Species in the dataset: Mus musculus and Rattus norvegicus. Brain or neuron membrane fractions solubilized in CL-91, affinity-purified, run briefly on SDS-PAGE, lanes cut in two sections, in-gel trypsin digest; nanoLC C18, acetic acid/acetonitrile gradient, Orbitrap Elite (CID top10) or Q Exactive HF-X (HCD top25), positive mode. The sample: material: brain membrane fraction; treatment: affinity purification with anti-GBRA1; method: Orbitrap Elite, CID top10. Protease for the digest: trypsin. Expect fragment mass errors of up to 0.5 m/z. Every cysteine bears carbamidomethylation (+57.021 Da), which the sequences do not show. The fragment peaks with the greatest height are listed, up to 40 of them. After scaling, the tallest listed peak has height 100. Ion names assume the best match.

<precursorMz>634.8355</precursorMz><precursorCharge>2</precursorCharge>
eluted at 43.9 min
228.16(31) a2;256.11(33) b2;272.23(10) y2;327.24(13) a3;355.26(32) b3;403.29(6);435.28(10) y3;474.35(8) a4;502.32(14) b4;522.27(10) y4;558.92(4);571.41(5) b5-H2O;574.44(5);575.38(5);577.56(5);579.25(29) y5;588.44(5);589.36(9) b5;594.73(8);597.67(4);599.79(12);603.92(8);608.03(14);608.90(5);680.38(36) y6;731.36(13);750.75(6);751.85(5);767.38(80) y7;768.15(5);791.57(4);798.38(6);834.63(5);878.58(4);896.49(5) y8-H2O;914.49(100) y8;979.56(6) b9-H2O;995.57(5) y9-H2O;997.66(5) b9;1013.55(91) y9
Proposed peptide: K[Formyl]VVFSTGSYPR
Assignment confidence: moderate
Runners-up: [Formyl]-KVVFSTGSYPR (very weak)
Measured neutral mass: 1267.656 Da